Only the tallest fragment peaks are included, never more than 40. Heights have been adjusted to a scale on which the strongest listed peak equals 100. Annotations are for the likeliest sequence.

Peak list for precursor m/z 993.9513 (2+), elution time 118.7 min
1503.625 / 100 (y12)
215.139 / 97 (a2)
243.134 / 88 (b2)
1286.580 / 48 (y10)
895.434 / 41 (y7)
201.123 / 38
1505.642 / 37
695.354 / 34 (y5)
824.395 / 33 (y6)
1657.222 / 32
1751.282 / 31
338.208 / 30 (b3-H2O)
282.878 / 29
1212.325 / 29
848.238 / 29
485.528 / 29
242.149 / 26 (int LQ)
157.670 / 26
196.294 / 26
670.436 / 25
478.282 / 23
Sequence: ELLQGC(+57.02)DFEAEC(+57.02)QLFK
Certainty: 90%
Lower-ranked matches: none close
Formula: C86H131N21O29S2
Calculated mass: 1985.8863 Da
Cleavages seen: 6 of 15
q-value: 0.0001
Protein: Multiple inositol polyphosphate phosphatase 1 (LOC115596477, A0A671WVJ6)
Protein positions: 445-460
Measured neutral mass: 1985.888 Da
Residues whose order the peaks leave open: E1-L2, L3-Q4, G5-C6, D7-E9, C12-K16

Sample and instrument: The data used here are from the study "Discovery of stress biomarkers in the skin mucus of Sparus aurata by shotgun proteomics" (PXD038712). Origin (species): Sparus aurata. Sample details: material: skin mucus; treatment: hypoxia. Peptides were generated by digestion with trypsin. Measured on Q Exactive.